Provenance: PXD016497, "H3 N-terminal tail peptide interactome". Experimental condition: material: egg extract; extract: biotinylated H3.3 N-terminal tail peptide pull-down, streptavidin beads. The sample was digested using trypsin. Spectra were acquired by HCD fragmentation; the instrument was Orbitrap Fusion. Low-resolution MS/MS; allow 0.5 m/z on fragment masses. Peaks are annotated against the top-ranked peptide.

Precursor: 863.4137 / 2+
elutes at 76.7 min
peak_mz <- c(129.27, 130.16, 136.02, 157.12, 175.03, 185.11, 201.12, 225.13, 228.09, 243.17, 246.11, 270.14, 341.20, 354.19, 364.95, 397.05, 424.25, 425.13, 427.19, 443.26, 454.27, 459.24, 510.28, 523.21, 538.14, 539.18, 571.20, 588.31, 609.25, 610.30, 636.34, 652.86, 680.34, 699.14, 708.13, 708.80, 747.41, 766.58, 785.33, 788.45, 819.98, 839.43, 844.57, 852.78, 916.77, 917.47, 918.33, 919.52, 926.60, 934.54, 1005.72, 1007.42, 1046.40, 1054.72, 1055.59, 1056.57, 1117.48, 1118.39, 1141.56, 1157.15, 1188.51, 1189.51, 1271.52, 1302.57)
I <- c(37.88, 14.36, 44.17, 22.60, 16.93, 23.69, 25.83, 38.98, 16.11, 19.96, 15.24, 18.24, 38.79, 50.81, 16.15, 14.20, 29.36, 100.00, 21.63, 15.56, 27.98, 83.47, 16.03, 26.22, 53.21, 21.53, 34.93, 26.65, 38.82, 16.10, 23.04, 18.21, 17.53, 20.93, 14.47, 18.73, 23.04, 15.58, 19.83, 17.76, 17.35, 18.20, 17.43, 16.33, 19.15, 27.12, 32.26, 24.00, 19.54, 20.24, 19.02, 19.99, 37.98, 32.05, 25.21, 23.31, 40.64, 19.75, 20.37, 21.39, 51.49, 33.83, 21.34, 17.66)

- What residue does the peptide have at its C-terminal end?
  Lysine, written K.

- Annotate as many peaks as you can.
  {"b2": 225.13, "b3": 354.19, "b4": 425.13, "y4": 459.24, "a5": 510.28, "b5": 538.14, "b5 iso1": 539.18, "y5": 588.31, "b6": 609.25, "b6 iso1": 610.30, "b7": 680.34, "y7": 788.45, "y8": 917.47, "y9": 1046.40, "y10": 1117.48, "y10 iso1": 1118.39, "y11": 1188.51, "y11 iso1": 1189.51}

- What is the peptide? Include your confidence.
  (pyro)-QLEALAAEEAEEPSQK (confidence 0.99)

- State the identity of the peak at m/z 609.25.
  The signal at m/z 609.25 corresponds to b6, namely the first 6 residues (QLEALA), charge 1+.

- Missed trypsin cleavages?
  It has none.

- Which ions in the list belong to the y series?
  y4, y5, y7, y8, y9, y10 and y11.